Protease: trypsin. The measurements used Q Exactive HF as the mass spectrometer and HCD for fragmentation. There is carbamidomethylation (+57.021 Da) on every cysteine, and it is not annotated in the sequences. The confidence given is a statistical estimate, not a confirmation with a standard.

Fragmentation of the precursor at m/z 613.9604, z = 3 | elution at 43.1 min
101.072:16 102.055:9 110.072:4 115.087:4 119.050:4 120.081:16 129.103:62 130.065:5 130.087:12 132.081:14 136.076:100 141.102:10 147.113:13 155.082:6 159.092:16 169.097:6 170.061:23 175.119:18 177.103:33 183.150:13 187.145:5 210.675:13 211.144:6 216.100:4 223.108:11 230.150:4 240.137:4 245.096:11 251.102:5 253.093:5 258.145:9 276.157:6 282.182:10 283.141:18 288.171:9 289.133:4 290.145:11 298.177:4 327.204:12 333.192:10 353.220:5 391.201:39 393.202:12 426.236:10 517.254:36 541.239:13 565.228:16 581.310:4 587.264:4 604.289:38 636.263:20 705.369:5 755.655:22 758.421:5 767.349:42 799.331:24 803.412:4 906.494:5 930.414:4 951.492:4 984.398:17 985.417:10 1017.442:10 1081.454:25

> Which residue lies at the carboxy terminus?
R = arginine.

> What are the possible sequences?
1. SKHDIIESYYSPNMR - high, 98%

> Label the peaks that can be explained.
102.055 [imm E], 110.072 [imm H], 136.076 [imm Y], 175.119 [y1], 177.103 [b3²⁺], 289.133 [y2-NH3], 517.254 [y4], 565.228 [y9-NH3²⁺], 581.310 [b5], 587.264 [y5-NH3], 604.289 [y5], 767.349 [y6], 930.414 [y7], 1017.442 [y8]

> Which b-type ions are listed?
b3 and b5.

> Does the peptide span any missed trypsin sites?
The count is 1, after K2.

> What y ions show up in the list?
y1, y4, y5, y6, y7 and y8.

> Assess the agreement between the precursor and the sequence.
The calculated m/z equals 613.9613; accordingly, the error equals -1.5 ppm.